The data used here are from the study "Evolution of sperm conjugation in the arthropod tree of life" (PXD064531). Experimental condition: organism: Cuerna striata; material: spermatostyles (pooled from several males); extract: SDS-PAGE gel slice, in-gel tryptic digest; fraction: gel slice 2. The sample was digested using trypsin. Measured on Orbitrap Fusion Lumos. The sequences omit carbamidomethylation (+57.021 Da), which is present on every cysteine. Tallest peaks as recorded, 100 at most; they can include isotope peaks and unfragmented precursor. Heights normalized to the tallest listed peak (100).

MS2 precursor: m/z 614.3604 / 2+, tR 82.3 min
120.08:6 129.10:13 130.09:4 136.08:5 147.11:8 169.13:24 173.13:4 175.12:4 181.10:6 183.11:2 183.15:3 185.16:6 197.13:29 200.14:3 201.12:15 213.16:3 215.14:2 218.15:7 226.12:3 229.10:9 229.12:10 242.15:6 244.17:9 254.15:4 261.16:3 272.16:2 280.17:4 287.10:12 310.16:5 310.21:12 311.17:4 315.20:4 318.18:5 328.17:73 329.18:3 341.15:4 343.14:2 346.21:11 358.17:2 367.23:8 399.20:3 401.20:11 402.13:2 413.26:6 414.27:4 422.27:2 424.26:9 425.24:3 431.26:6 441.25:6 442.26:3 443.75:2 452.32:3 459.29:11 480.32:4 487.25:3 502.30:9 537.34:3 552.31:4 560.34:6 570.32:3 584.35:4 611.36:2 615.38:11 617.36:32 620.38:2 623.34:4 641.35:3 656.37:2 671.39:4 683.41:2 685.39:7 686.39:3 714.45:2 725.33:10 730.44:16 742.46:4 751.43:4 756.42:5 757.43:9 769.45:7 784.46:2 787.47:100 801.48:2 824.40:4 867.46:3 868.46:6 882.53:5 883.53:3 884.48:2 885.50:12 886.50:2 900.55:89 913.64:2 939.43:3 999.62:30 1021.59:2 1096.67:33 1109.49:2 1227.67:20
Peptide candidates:
1. MPVIGLGTLQAK (prob. 99%)
Modified residues: none | Formula: C55H98N14O15S | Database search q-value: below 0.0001 | Measured neutral mass: 1226.706 Da
Peaks accounted for:
  787.47 y_8+
  900.55 y_9+
  328.17 b_3+
  1096.67 y_11+
  617.36 y_6+
  999.62 y_10+
  197.13 int. PV
  169.13 int. PV-CO
  730.44 y_7+
  201.12 y_2-NH3+
  129.10 y_1-H2O+
  310.21 int. PVI
  346.21 y_3+
  459.29 y_4+
  229.10 b_2+
  147.11 y_1+
  367.23 int. PVIG
  218.15 y_2+
  441.25 b_4+
  242.15 int. LQ
  185.16 int. VI-CO
  413.26 a_4+
  560.34 y_5+
  310.16 b_3-H2O+
  882.53 y_9-H2O+
  130.09 y_1-NH3+
  480.32 int. PVIGL
  213.16 int. VI
  442.26 y_4-NH3+
  537.34 int. PVIGLG
  329.18 y_3-NH3+
  200.14 y_2-H2O+
  215.14 int. TL
  611.36 b_6+
Looks chimeric with: DLIQAAAEVAPK/2 at m/z 613.34, with b_2+ 229.12, y_2+ 244.17, y_3+ 315.20, y_4+ 414.27, y_7+ 685.39, y_8+ 756.42, y_9+ 884.48